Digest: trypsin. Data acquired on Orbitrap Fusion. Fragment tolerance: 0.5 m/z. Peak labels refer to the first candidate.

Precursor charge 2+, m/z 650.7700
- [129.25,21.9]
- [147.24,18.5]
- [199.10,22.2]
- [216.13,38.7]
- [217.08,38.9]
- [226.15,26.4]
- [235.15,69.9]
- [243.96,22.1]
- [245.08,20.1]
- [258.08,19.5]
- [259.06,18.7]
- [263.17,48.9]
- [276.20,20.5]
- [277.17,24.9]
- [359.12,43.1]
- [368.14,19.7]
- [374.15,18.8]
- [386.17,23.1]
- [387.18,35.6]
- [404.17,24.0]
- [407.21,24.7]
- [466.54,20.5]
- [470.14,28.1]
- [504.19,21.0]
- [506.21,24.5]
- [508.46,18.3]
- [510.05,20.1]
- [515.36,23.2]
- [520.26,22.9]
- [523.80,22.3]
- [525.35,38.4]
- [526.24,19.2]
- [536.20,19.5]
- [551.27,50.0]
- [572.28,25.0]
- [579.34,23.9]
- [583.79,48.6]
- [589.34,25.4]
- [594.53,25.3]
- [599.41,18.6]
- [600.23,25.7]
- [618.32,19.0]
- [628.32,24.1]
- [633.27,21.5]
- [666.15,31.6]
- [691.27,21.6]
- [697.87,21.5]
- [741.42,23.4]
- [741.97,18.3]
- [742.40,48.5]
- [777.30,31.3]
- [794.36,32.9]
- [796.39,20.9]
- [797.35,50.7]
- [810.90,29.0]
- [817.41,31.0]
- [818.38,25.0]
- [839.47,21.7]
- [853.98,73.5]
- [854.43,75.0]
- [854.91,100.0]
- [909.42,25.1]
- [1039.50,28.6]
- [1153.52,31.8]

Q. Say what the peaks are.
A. y1 +K 147.24 | y2 +E 276.20 | y3 +Q 404.17 | y4 +F 551.27 | y5 +D 666.15 | y6 +Q 794.36 | y7 +D 909.42 | y9 +DE 1153.52 | b2 +FD 263.17 | y1-H2O 129.25 | y2-H2O 258.08 | y3-H2O 386.17 | b3-H2O 374.15 | b5-NH3 618.32 | a2 235.15

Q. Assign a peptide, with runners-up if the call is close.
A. FDEDQDFQEK
Posterior probability: 0.99
Competing matches: none close

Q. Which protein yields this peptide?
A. Arginine--tRNA ligase (argS, Q10XL4), residues 207 to 216.